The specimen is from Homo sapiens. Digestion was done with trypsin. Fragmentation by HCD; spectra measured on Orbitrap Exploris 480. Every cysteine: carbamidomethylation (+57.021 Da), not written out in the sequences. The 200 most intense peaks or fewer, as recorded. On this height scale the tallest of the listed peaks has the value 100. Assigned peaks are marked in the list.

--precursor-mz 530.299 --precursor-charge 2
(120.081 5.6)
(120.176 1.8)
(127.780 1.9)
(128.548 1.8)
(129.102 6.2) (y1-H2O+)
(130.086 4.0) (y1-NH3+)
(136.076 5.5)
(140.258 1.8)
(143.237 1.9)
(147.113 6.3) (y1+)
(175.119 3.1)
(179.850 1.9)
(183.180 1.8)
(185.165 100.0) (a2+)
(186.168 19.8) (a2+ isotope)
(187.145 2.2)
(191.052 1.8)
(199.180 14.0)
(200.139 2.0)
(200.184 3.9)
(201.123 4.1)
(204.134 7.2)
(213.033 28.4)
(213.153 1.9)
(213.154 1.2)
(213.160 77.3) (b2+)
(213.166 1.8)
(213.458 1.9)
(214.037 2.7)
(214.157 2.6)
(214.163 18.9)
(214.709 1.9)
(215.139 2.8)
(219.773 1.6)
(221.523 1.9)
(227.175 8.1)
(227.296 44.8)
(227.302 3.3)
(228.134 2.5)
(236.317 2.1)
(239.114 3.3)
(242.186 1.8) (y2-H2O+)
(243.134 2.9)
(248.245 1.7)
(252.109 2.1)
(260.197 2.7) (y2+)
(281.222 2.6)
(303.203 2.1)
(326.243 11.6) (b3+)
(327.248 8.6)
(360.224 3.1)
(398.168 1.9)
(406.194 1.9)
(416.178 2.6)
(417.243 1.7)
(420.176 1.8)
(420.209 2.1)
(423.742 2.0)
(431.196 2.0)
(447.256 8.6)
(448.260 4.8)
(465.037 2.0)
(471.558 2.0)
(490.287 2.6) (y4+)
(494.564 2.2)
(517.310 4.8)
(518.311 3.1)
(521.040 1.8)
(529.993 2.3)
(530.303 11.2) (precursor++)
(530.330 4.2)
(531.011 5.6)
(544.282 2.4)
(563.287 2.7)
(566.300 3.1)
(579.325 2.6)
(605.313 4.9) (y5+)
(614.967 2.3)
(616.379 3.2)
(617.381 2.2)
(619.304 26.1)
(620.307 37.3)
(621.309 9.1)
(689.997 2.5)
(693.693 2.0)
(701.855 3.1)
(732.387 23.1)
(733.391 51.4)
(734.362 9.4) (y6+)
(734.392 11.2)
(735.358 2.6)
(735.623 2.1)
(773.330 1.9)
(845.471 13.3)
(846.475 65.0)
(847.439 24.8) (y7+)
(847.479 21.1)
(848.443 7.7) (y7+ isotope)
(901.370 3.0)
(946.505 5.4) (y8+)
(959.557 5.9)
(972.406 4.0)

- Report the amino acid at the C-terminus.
  K, lysine.

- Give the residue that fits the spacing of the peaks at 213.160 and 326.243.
  It works out to 113.083, which fits leucine or isoleucine (L/I) (residue mass 113.084).

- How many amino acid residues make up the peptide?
  Residues: 9.

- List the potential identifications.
  LVIEDTELK
Assignment confidence: secure, 99%

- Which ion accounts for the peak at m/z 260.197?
  The peak at m/z 260.197 belongs to y2+, i.e. the last 2 residues (LK), charge 1+.

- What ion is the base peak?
  m/z 185.165: a2+, the first 2 residues (LV), charge 1+, minus CO.

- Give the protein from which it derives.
  Adenylyl cyclase-associated protein 1 (CAP1, Q01518), residues 340 to 348.

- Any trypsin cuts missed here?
  There are none.